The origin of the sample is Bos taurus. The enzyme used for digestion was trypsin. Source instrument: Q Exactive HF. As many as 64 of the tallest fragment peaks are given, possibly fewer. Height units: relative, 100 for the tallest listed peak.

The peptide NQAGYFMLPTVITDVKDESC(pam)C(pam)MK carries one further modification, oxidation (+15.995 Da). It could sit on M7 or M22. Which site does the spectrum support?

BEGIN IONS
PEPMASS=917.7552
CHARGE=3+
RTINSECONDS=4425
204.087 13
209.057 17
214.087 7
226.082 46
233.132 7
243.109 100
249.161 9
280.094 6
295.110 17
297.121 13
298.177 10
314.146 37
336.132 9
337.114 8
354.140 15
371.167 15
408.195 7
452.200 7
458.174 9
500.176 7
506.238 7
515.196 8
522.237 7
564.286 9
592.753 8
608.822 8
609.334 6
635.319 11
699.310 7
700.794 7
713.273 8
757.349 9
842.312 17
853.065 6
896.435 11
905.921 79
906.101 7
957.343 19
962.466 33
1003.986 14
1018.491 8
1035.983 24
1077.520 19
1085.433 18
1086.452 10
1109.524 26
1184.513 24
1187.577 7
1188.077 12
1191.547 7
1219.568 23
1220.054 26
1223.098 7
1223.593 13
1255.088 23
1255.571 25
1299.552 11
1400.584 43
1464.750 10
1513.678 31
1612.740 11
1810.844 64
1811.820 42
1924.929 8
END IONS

y(15)++ at 905.921, y(11) at 1400.584 and y(15) at 1810.844: consistent with M7, not with M22. The answer is M7, corresponding to NQAGYFM(ox)LPTVITDVKDESC(pam)C(pam)MK.

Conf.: very high, 99%
Peak assignments: y(3) 452.200; y(5) 713.273; y(6) 842.312; y(7) 957.343; y(8) 1085.433; y(9) 1184.513; y(9)++ 592.753; y(10) 1299.552; y(11) 1400.584; y(11)++ 700.794; y(12) 1513.678; y(12)++ 757.349; y(13) 1612.740; y(15) 1810.844; y(15)++ 905.921; y(16)++ 962.466; y(17)++ 1035.983; y(18)++ 1109.524; y(20)++ 1219.568; y(21)++ 1255.088; b(2) 243.109; b(3) 314.146; b(4) 371.167; y(17)-CH4SO++ 1003.986; y(18)-CH4SO++ 1077.520; b(2)-NH3 226.082; b(3)-NH3 297.121; b(4)-NH3 354.140; int FM(ox) 295.110; int PTV 298.177; int FM(ox)L 408.195; int YFM(ox) 458.174; int GYFM(ox) 515.196